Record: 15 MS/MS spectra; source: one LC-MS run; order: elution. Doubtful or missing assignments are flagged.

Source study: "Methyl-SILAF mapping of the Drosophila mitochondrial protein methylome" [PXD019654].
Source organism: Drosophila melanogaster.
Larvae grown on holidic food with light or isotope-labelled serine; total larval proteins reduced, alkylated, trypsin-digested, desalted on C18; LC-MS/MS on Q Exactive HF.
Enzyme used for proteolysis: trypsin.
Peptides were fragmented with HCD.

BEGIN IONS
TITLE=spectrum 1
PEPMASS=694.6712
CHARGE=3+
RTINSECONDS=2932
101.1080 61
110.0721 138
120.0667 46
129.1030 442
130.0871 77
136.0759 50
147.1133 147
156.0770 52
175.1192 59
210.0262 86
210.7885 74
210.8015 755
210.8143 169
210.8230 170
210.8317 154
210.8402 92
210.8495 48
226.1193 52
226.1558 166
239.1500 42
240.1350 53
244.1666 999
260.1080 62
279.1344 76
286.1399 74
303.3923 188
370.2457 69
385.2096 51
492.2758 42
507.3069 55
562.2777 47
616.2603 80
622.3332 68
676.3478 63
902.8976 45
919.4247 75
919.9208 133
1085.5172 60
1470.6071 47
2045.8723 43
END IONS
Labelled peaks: 147.1133 (y1 +K), 244.1666 (y2 +P), 370.2457 (b3 +KQI), 507.3069 (b4 +H), 622.3332 (b5 +D), 1085.5172 (b9), 919.4247 (b15²⁺), 129.1030 (y1-H2O), 130.0871 (y1-NH3), 226.1558 (y2-H2O), 239.1500 (b2-H2O), 240.1350 (b2-NH3), 676.3478 (b6-NH3), 101.1080 (a1), 110.0721 (imm(H)), 919.9208 (b15²⁺ iso1)
Best hit: KQIHDAFMNHKDEQDPK at M+1 90%
Matched intensity: 51%; Cleavages seen: 6 of 16; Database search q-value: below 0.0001; Residues the ladder does not order: K1-I3, A6-N9, H10-D15

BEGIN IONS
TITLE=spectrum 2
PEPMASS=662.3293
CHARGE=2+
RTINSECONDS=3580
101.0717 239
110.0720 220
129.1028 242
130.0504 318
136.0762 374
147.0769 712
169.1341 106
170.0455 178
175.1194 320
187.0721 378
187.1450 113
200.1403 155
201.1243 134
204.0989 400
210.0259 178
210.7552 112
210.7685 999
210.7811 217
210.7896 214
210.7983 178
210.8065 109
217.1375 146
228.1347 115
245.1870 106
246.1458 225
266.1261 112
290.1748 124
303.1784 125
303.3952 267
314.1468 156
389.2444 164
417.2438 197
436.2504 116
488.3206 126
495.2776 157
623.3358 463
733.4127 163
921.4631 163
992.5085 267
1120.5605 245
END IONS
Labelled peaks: 147.0769 (y1 +Q), 204.0989 (y2 +G), 495.2776 (b4), 623.3358 (b5 +Q), 921.4631 (b9), 992.5085 (b10 +A), 1120.5605 (b11 +Q), 130.0504 (y1-NH3), 187.0721 (y2-NH3), 314.1468 (y3-H2O), 217.1375 (a2), 101.0717 (imm(Q)), 110.0720 (imm(H))
Best hit: IMIHQPSGGAQGQ 99%
Matched intensity: 41%; Cleavages seen: 6 of 12; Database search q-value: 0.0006; Residues the ladder does not order: I1-H4, P6-G9

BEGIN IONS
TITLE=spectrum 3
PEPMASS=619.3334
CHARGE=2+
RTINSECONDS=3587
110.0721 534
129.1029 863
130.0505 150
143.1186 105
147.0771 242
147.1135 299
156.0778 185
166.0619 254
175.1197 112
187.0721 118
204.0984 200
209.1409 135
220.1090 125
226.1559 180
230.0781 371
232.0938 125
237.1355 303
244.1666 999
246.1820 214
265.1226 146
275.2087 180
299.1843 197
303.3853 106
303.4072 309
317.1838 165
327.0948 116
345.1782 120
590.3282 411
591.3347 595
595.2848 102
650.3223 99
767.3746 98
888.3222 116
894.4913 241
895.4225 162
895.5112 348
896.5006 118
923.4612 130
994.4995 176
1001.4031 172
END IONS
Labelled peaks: 147.1135 (y1 +K), 244.1666 (y2 +P), 595.2848 (b6), 895.4225 (b9 +TQA), 994.4995 (b10 +V), 129.1029 (y1-H2O), 226.1559 (y2-H2O), 110.0721 (imm(H))
Best hit: DTLGHATQAVPK 70%; or anything else 30%

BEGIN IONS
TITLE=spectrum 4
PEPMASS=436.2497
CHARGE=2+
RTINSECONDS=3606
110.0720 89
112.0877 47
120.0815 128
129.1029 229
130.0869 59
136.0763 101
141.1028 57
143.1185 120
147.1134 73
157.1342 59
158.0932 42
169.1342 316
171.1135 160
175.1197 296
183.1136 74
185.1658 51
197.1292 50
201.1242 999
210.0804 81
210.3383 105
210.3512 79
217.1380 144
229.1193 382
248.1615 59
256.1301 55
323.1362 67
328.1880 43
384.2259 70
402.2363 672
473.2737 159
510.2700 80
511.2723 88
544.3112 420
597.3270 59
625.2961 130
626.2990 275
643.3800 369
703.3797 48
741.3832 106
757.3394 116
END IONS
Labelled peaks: 147.1134 (y1 +K), 248.1615 (y2 +T), 402.2363 (y4 +PG), 473.2737 (y5 +A), 544.3112 (y6 +A), 643.3800 (y7 +V), 229.1193 (b2 +DL), 328.1880 (b3 +V), 129.1029 (y1-H2O), 130.0869 (y1-NH3), 384.2259 (y4-H2O), 201.1242 (a2), 143.1185 (int(VA-CO)), 171.1135 (int(VA)), 256.1301 (int(PGT))
Best hit: DLVAAPGTK 99%
Matched intensity: 59%; Cleavages seen: 6 of 8; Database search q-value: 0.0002; Residues the ladder does not order: D1-L2, P6-G7

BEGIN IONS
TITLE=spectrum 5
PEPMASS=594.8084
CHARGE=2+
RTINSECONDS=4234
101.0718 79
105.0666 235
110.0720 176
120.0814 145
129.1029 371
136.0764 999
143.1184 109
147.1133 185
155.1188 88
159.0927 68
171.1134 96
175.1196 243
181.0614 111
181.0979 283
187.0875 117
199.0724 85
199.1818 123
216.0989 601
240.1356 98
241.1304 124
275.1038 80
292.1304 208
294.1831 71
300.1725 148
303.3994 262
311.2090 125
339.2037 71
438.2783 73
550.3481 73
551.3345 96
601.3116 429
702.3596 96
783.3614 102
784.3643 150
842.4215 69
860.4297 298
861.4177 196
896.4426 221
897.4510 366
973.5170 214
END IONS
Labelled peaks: 147.1133 (y1 +K), 601.3116 (y6), 702.3596 (y7 +T), 860.4297 (y9 +GT), 973.5170 (y10 +I), 216.0989 (b2 +SQ), 129.1029 (y1-H2O), 842.4215 (y9-H2O), 199.0724 (b2-NH3), 101.0718 (imm(Q)), 159.0927 (imm(W))
Best hit: SQIGTTPGWGGK 90%
Matched intensity: 32%; Cleavages seen: 5 of 11; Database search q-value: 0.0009; Residues the ladder does not order: S1-Q2, G4-T5, P7-G11

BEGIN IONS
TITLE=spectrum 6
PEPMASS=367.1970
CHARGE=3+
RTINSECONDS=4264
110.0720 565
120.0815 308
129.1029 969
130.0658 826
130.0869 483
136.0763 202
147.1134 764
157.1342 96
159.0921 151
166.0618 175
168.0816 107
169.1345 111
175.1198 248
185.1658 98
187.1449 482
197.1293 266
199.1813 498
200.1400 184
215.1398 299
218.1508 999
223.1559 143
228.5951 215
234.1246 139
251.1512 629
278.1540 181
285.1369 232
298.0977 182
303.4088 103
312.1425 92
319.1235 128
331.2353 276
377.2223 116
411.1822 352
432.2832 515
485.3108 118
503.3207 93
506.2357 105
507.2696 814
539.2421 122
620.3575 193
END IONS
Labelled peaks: 147.1134 (y1 +K), 218.1508 (y2 +A), 331.2353 (y3 +I), 432.2832 (y4 +T), 503.3207 (y5 +A), 251.1512 (b2 +LH), 411.1822 (b3 +C(cam)), 129.1029 (y1-H2O), 130.0869 (y1-NH3), 200.1400 (y2-H2O), 485.3108 (y5-H2O), 223.1559 (a2), 187.1449 (int(TI-CO)), 197.1293 (int(TI-H2O)), 215.1398 (int(TI)), 298.0977 (int(HC(cam))), 110.0720 (imm(H)), 159.0921 (imm(W))
Best hit: LHC(cam)WATIAK 99%
Matched intensity: 59%; Cleavages seen: 7 of 8; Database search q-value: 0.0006; Residues the ladder does not order: L1-H2

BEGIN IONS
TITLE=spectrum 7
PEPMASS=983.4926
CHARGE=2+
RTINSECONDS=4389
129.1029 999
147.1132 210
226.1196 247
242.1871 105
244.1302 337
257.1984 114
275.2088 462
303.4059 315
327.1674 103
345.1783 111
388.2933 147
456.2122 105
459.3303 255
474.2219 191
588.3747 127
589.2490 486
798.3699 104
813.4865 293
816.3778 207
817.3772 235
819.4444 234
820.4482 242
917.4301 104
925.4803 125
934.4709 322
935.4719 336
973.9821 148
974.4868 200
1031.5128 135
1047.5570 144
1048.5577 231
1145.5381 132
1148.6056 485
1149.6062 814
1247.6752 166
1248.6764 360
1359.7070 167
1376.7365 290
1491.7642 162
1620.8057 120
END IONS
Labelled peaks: 147.1132 (y1 +K), 275.2088 (y2 +K), 388.2933 (y3 +I), 459.3303 (y4 +A), 588.3747 (y5 +E), 819.4444 (y7 +C(cam)A), 934.4709 (y8 +D), 1047.5570 (y9 +I), 1148.6056 (y10 +T), 1247.6752 (y11 +V), 244.1302 (b2 +DK), 345.1783 (b3 +T), 474.2219 (b4 +E), 589.2490 (b5 +D), 816.3778 (b7 +QV), 917.4301 (b8 +T), 1145.5381 (b10 +ID), 129.1029 (y1-H2O), 257.1984 (y2-H2O), 226.1196 (b2-H2O), 327.1674 (b3-H2O), 456.2122 (b4-H2O), 798.3699 (b7-H2O), 973.9821 (prec-NH3²⁺), 242.1871 (int(IK)), 817.3772 (b7 iso1), 820.4482 (y7 iso1), 935.4719 (y8 iso1), 974.4868 (prec-NH3²⁺ iso1), 1048.5577 (y9 iso1), 1149.6062 (y10 iso1), 1248.6764 (y11 iso1)
Best hit: DKTEDQVTIDC(cam)AEAIKK at M+2 99%
Matched intensity: 84%; Cleavages seen: 14 of 16; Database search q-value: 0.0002; Residues the ladder does not order: D1-K2, C11-A12

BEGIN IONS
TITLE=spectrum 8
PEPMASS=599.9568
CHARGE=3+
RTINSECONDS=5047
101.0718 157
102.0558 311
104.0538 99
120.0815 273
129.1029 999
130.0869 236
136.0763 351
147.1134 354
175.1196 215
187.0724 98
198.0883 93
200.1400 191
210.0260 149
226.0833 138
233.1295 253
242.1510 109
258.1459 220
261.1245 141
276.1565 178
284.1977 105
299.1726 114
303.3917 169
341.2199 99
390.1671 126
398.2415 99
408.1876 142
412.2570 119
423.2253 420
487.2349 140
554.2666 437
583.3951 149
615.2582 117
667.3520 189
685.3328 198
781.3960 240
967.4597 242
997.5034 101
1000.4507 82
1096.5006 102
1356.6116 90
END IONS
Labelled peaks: 147.1134 (y1 +K), 276.1565 (y2 +E), 423.2253 (y3 +F), 554.2666 (y4 +M), 667.3520 (y5 +L), 781.3960 (y6 +N), 967.4597 (y8 +GE), 1096.5006 (y9 +E), 1356.6116 (y11 +PY), 129.1029 (y1-H2O), 130.0869 (y1-NH3), 258.1459 (y2-H2O), 226.0833 (b2-NH3), 685.3328 (b6-NH3), 101.0718 (a1), 187.0724 (int(EG)), 200.1400 (int(AK)), 233.1295 (int(PY-CO)), 261.1245 (int(PY)), 390.1671 (int(PYE)), 102.0558 (imm(E)), 104.0538 (imm(M)), 120.0815 (imm(F)), 136.0763 (imm(Y))
Best hit: QNAKPYEGENLMFEK 99%
Matched intensity: 75%; Cleavages seen: 9 of 14; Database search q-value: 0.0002; Residues the ladder does not order: Q1-K4, P5-Y6, G8-E9

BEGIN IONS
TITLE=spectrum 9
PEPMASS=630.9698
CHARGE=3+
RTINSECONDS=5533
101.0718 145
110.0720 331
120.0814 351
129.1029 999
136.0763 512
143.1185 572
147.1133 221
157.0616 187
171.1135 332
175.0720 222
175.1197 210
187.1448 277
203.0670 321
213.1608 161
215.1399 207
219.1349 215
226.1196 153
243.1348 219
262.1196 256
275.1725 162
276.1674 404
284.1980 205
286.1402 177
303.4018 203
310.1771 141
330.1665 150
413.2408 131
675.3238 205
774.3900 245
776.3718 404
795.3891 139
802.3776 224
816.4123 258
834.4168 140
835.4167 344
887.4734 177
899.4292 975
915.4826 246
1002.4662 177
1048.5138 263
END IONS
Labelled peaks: 147.1133 (y1 +K), 275.1725 (y3 +GA), 802.3776 (y7), 899.4292 (y8 +P), 795.3891 (y14²⁺), 203.0670 (b2 +SD), 129.1029 (y1-H2O), 175.0720 (a2), 286.1402 (int(DGI)), 136.0763 (imm(Y))
Best hit: SDVDGIYNKPPWEDGAK 90%
Matched intensity: 35%; Cleavages seen: 6 of 16; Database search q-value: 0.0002; Residues the ladder does not order: S1-D2, D4-K9, P11-D14, G15-A16

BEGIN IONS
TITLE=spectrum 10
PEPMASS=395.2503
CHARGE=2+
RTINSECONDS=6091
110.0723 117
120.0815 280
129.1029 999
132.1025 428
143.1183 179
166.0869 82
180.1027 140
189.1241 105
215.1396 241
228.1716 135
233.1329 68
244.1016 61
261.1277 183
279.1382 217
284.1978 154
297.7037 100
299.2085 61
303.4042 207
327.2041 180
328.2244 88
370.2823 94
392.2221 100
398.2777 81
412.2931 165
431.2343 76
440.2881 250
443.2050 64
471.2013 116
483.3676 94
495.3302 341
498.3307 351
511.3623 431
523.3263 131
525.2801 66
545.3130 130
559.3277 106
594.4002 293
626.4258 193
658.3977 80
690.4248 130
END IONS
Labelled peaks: 132.1025 (y1 +L), 279.1382 (y2 +M(ox)), 392.2221 (y3 +L), 690.4248 (y6 +KGI), 228.1716 (b2 +VK), 398.2777 (b4 +GI), 511.3623 (b5 +L), 658.3977 (b6 +M(ox)), 215.1396 (y2-CH4SO), 261.1277 (y2-H2O), 328.2244 (y3-CH4SO), 498.3307 (y5-CH4SO), 626.4258 (y6-CH4SO), 594.4002 (b6-CH4SO), 370.2823 (a4), 483.3676 (a5), 284.1978 (int(GIL)), 299.2085 (int(KGI)), 412.2931 (int(KGIL)), 431.2343 (int(GILM(ox)))
Best hit: VKGILM(ox)L 99%
Matched intensity: 49%; Cleavages seen: 5 of 6; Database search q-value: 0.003; Residues the ladder does not order: G3-I4

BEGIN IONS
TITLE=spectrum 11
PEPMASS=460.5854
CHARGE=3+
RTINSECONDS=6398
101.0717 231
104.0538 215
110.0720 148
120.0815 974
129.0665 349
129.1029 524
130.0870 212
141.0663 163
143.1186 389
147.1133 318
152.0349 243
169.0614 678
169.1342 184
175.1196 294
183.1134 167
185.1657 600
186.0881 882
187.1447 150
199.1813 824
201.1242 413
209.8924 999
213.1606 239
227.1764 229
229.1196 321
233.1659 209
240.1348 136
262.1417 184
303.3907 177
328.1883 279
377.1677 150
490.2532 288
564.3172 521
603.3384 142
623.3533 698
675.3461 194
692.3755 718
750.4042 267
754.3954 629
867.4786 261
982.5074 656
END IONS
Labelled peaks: 147.1133 (y1 +K), 623.3533 (y5), 754.3954 (y6 +M), 867.4786 (y7 +L), 982.5074 (y8 +D), 186.0881 (b2 +GQ), 129.1029 (y1-H2O), 130.0870 (y1-NH3), 169.0614 (b2-NH3), 328.1883 (int(VLD)), 101.0717 (imm(Q)), 104.0538 (imm(M)), 120.0815 (imm(F))
Best hit: GQVLDLMSNFKK 99%
Matched intensity: 43%; Cleavages seen: 6 of 11; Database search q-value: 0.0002; Residues the ladder does not order: G1-Q2, V3-L4, S8-K11

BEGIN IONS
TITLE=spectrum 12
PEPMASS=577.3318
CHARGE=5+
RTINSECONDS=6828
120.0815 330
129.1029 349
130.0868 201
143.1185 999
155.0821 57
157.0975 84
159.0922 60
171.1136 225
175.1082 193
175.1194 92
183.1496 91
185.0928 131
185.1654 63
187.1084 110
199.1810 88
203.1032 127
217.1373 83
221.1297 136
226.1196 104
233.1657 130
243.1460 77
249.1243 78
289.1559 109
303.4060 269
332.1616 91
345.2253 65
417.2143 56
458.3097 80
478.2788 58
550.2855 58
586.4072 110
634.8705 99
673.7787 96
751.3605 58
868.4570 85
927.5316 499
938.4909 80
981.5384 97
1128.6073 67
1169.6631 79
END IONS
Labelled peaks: 175.1194 (y1 +R), 345.2253 (y3 +GI), 458.3097 (y4 +L), 586.4072 (y5 +K), 927.5316 (y8 +PED), 1169.6631 (y10 +NK), 634.8705 (y11²⁺ +V), 171.1136 (b2 +GI), 143.1185 (a2), 155.0821 (int(PG)), 175.1082 (int(TT-CO)), 185.0928 (int(TT-H2O)), 203.1032 (int(TT)), 221.1297 (int(TF-CO)), 243.1460 (int(NK)), 249.1243 (int(TF)), 120.0815 (imm(F))
Best hit: GITTFIVDRETPGLIVNKPEDKLGIR at M+1 90%
Matched intensity: 58%; Cleavages seen: 8 of 25; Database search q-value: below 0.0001; Residues the ladder does not order: G1-I2, T3-I15, N17-K18, P19-D21, G24-I25

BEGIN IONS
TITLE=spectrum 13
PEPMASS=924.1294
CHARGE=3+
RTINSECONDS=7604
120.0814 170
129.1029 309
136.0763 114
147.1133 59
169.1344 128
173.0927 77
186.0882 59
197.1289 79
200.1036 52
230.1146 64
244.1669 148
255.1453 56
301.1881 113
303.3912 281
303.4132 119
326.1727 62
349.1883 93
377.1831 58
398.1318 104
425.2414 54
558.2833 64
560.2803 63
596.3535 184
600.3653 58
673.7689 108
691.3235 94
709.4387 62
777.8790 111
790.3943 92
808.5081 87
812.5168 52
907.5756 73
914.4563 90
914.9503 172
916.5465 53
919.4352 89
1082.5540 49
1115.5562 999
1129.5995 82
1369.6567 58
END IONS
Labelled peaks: 560.2803 (y5), 691.3235 (y6 +M), 790.3943 (y7 +V), 919.4352 (y8 +E), 1115.5562 (y10 +PV), 558.2833 (y10²⁺), 1082.5540 (b10), 1369.6567 (b13 +ESA), 777.8790 (b15²⁺ +NA), 326.1727 (int(PVE)), 425.2414 (int(VPVE)), 120.0814 (imm(F))
Best hit: KVGTFFTEATESANAVPVEVMAENAR at M+2 90%
Matched intensity: 39%; Cleavages seen: 8 of 25; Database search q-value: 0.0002; Residues the ladder does not order: K1-T10, E11-A13, N14-A15, P17-V18, A22-R26

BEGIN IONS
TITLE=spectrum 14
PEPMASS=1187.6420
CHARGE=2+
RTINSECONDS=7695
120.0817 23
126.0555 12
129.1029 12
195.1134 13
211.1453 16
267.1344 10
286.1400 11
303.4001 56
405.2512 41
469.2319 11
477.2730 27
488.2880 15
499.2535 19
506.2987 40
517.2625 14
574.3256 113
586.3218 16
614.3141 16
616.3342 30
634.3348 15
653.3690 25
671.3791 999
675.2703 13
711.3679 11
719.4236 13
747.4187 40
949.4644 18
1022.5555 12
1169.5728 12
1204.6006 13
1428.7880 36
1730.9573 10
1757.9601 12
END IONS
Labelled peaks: 616.3342 (y6), 634.3348 (b6), 747.4187 (b7 +L), 1204.6006 (b12), 719.4236 (a7)
Best hit: SRGVAYLPSGQ(deam)STLLNLPSTIAQ 25%; or SRGVAYLPSGQSTLLN(deam)LPSTIAQ 15%; or SRGVAYLPSGQSTLLNLPSTIAQ at M+1 10%; or anything else 50%

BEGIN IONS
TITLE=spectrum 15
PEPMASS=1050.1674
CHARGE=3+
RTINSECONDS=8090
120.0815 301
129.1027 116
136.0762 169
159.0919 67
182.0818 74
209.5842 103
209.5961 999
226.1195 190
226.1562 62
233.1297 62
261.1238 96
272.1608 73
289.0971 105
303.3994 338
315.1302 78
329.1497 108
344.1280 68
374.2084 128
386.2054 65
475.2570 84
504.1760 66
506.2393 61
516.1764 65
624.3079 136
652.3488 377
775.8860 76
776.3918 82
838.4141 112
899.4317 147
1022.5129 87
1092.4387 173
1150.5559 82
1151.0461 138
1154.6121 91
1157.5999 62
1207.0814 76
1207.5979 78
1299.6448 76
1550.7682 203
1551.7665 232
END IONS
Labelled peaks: 652.3488 (y6), 838.4141 (y8 +GE), 1550.7682 (y14), 775.8860 (y14²⁺), 1150.5559 (y20²⁺), 1207.0814 (y21²⁺ +I), 129.1027 (y1-H2O), 315.1302 (b4-H2O), 504.1760 (int(EDC(cam)V)), 506.2393 (int(PGFGF)), 120.0815 (imm(F)), 776.3918 (y14²⁺ iso1), 1551.7665 (y14 iso1)
Best hit: GSSTC(cam)QLIFEDC(cam)VVPKENMLGEPGFGFK at M+2 60%; or anything else 40%